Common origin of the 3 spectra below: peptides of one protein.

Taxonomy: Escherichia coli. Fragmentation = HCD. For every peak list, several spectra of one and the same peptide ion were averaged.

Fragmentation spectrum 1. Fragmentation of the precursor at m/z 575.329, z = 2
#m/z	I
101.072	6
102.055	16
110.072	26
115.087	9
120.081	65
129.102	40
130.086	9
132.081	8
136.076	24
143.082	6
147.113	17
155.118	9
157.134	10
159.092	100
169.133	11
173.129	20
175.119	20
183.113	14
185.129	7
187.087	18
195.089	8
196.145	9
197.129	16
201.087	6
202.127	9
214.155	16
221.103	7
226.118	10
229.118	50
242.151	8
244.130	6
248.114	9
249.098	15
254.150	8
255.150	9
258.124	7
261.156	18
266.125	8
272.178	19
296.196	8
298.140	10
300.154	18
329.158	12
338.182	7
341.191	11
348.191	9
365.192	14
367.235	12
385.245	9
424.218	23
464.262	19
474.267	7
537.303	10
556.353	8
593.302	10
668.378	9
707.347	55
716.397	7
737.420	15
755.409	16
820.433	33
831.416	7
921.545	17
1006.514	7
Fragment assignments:
ion	m/z
y1	147.113
y2	261.156
y3	424.218
y4	537.303
y6	737.420
y8	921.545
b2	229.118
b3	300.154
y1-H2O	129.102
y1-NH3	130.086
y2-NH3	244.130
ALSL internal	385.245
imm(E)	102.055
imm(Y)	136.076
Sequences that fit:
- VEALSLIYNK: 99%

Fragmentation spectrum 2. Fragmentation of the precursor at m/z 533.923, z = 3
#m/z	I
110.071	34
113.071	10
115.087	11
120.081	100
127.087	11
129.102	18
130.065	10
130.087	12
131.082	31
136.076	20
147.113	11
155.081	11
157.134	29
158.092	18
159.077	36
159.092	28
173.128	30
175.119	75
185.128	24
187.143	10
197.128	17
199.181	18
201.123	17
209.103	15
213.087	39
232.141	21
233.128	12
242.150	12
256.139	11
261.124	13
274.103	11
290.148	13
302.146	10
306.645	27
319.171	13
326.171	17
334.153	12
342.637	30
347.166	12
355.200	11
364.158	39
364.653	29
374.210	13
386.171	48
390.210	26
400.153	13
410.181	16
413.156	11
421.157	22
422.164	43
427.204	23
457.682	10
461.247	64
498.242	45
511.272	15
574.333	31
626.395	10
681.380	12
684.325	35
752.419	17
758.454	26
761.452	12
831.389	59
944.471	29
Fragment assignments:
ion	m/z
y1	175.119
y2	290.148
y3	427.204
y4	498.242
y5	684.325
y6	831.389
y7	944.471
b2	159.077
b3	274.103
y1-NH3	158.092
y5-NH3++	334.153
a2	131.082
PDI internal	326.171
imm(H)	110.071
imm(F)	120.081
imm(W)	159.092
Sequences that fit:
- TGDGPDIIFWAHDR: 99%

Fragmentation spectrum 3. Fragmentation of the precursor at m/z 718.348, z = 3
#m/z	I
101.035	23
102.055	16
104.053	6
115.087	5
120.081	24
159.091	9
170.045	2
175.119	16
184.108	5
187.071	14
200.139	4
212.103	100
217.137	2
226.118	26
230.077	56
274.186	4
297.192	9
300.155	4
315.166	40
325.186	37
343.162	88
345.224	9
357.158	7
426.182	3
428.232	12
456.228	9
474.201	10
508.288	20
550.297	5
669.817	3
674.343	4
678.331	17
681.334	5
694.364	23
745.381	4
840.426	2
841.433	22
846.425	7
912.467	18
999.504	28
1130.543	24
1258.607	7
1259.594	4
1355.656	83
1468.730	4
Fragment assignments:
ion	m/z
y1	175.119
y2	274.186
y3	345.224
y4	508.288
y5	694.364
y6	841.433
y7	912.467
y8	999.504
y9	1130.543
y10	1258.607
y11	1355.656
y11++	678.331
y12	1468.730
y14++	840.426
b1	101.035
b2	230.077
b3	343.162
b4	474.201
y11-NH3++	669.817
a3	315.166
PN-CO internal	184.108
PN internal	212.103
PQ internal	226.118
PNI internal	325.186
PQM internal	357.158
IMPN internal	456.228
PNIPQ internal	550.297
PNIPQM internal	681.334
imm(E)	102.055
imm(M)	104.053
imm(F)	120.081
imm(W)	159.091
y10 isotope	1259.594
Sequences that fit:
- (carb)-GEIMPNIPQMSAFWYAVR: 99%

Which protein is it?
Maltose/maltodextrin-binding periplasmic protein (malE, P0AEX9).

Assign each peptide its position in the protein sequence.
TGDGPDIIFWAHDR (79-92), VEALSLIYNK (136-145), GEIMPNIPQMSAFWYAVR (353-370).

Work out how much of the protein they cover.
Residue count: 42 covered of 396 total (11%).